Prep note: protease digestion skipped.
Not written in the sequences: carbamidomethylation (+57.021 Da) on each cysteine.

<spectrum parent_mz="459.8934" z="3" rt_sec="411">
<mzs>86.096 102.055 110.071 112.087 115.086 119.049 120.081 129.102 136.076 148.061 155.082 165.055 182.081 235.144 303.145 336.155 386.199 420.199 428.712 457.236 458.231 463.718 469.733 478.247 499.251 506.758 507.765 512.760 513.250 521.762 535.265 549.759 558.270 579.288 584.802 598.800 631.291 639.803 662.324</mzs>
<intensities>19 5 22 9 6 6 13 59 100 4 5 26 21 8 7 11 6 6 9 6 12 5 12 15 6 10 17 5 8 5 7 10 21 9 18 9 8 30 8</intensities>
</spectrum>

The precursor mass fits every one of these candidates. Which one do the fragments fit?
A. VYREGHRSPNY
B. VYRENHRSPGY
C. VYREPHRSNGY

B = VYRENHRSPGY. Totals of matched b and y ions: 4 for A, 9 for B and 4 for C.

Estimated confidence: very strong
Fragment matches:
Imm-E: 102.055
Imm-H: 110.071
Imm-R-NH3: 112.087
Imm-Y: 136.076
PG internal: 155.082
y1: 182.081
a2: 235.144
y3: 336.155
b7-NH3 2+: 469.733
b7 2+: 478.247
b8-H2O 2+: 512.760
b8-NH3 2+: 513.250
b8 2+: 521.762
y9-NH3 2+: 549.759
y9 2+: 558.270
y5: 579.288
b10 2+: 598.800
y10-NH3 2+: 631.291
y10 2+: 639.803
b5: 662.324